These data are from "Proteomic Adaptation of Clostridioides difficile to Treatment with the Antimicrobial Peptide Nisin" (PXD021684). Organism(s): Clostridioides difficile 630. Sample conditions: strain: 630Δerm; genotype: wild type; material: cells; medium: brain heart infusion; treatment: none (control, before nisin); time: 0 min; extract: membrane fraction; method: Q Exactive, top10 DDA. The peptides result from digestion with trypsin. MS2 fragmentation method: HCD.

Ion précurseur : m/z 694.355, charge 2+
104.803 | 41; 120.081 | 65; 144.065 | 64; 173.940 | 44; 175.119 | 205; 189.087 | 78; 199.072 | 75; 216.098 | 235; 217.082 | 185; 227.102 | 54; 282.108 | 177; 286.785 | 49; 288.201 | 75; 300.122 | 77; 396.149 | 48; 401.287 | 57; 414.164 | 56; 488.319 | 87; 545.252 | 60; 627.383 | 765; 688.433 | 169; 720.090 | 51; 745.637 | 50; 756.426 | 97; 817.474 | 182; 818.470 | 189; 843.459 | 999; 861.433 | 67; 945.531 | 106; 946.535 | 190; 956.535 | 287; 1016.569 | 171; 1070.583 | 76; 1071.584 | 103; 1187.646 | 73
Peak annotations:
ion	m/z
y1	175.119
y2	288.201
y3	401.287
y5	627.383
y6	756.426
y7	843.459
y8	956.535
y9	1070.583
b2	217.082
b5	545.252
b2-H2O	199.072
b3-H2O	300.122
b4-H2O	414.164
a2	189.087
int TN	216.098
int EP	227.102
Candidate: DTTNLSEPEIIR
Probability correct: 99%
Modified residues: none
Monoisotopic mass: 1386.6991 Da
Residues whose order the peaks leave open: D1-T2, P8-E9
Likely interfering peptide: LSGNAQESISLIR, charge 2, m/z 694.38; its peaks: y4 488.319, y6 688.433, y7 817.474, y8 945.531, y9 1016.569